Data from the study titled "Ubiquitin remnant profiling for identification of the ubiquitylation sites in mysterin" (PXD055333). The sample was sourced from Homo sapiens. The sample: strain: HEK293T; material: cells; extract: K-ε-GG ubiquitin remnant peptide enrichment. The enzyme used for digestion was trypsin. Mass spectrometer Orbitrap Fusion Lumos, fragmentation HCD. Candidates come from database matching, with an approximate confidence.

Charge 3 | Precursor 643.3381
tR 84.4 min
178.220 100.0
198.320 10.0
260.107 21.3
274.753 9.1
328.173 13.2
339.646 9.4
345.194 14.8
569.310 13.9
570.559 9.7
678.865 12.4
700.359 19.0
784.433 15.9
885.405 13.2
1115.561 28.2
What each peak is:
ion	m/z
y10+	1115.561
b3+	260.107
b6+	569.310
b7+	700.359
First choice: MGAIPVMIPAQSK[+114.0429]DGSIV (0.60)
Neutral mass: 1926.992 Da